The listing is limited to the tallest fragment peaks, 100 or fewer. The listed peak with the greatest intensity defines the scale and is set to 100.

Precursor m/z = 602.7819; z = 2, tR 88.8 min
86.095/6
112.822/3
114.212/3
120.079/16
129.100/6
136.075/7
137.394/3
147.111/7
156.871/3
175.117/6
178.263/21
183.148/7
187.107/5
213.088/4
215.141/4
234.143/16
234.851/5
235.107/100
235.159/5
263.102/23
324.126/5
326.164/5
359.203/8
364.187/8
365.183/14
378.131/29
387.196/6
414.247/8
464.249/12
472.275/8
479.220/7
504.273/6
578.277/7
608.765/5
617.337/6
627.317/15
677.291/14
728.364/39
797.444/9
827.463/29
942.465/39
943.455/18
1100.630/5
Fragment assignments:
147.111,y1 +K
234.143,y2 +S
365.183,y3 +M
464.249,y4 +V
627.317,y5 +Y
728.364,y6 +T
942.465,y8 +DV
263.102,b2 +DF
378.131,b3 +D
129.100,y1-H2O
235.107,a2
364.187,int VTY
120.079,immonium F
136.075,immonium Y
First choice: DFDVTYVMSK
P(correct): 99%
Modified residues: none; Elemental formula: C54H81N11O18S; Theoretical neutral mass: 1203.5482 Da; Precursor mass error: +0.9 ppm; Matched intensity: 60%; Precursor neutral mass: 1203.549 Da; Residues whose order the peaks leave open: D1-F2

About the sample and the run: Sample conditions: organism: Saccharomyces cerevisiae. Digestion was done with trypsin. Fragmentation was done with HCD.